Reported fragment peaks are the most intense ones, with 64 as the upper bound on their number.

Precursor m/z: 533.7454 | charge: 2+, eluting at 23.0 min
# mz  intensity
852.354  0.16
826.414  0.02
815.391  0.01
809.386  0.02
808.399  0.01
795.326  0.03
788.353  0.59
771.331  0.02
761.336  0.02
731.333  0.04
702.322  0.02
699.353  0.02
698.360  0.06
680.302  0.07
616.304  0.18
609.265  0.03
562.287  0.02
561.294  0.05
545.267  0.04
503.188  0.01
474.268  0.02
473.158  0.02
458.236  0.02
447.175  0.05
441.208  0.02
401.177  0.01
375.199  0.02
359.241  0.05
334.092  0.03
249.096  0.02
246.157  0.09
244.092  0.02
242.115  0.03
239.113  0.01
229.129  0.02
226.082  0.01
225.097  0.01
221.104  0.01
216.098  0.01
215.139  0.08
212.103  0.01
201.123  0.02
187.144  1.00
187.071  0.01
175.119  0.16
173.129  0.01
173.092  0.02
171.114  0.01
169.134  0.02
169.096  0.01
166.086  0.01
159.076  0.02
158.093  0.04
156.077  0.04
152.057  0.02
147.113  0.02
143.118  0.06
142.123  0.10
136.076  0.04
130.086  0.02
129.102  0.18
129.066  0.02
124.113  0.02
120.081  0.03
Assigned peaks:
175.119,y1+
246.157,y2+
375.199,y3+
609.265,y5+
680.302,y6+
795.326,y7+
852.354,y8+
215.139,b2+
158.093,y1-NH3+
229.129,y2-NH3+
458.236,y4-CH4SO+
545.267,y5-CH4SO+
616.304,y6-CH4SO+
731.333,y7-CH4SO+
788.353,y8-CH4SO+
187.144,a2+
143.118,int IG-CO
159.076,int AS
171.114,int IG
187.071,int DA
244.092,int GDA
Candidate: TIGDASM[+15.9949]EAR
Confidence: 0.99
Precursor error: +0.2 ppm
Cleavages seen: 7 of 9
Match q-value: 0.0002

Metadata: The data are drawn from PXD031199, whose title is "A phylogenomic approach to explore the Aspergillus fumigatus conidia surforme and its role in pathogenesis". Recorded for this sample: material: conidial surface peptides (trypsin shaving); medium: potato dextrose agar. Proteins were subjected to digestion with trypsin. Acquisition instrument: Q Exactive HF.